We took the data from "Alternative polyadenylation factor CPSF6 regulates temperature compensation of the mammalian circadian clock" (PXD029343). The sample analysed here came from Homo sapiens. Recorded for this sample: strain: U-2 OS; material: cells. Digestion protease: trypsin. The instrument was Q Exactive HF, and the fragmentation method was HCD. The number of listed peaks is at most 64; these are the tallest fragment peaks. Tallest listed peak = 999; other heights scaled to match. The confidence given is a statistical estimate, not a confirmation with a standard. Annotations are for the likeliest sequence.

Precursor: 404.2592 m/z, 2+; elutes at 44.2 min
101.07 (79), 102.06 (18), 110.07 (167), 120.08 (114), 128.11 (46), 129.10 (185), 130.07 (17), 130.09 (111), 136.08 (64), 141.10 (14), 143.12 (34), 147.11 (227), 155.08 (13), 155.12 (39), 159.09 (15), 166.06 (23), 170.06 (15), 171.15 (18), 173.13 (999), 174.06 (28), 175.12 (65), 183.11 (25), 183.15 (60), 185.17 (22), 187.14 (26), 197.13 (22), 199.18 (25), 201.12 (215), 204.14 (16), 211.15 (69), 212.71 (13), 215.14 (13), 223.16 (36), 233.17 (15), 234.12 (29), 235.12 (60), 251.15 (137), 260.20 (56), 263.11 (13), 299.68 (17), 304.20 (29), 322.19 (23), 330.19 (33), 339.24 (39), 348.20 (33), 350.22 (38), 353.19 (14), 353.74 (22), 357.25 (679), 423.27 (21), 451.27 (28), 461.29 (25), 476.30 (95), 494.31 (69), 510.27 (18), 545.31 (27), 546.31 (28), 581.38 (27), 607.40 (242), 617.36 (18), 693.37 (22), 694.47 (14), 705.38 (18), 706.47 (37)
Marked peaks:
  173.13 a2
  357.25 y3
  607.40 y5
  147.11 y1
  201.12 b2
  129.10 y1-18
  110.07 imm H
  251.15 int LH
  130.09 y1-17
  476.30 y4-18
  211.15 int PL
  494.31 y4
  183.15 int PL-28
  235.12 int HP
  260.20 y2
  339.24 y3-18
  350.22 int VLH
  706.47 y6
  223.16 int LH-28
  348.20 int LHP
  304.20 y5^2
  451.27 b4
  183.11 b2-18
  461.29 int LHPL
  353.74 y6^2
  423.27 a4
Plausible peptides:
* TVLHPLK: 99%
Modifications: none
Theoretical neutral mass: 806.5014 Da
Precursor error: +3.0 ppm
Explained intensity: 78%
Bond coverage: 6 of 6
Organism: Homo sapiens
Precursor neutral mass: 806.504 Da
Order not shown by the fragments: none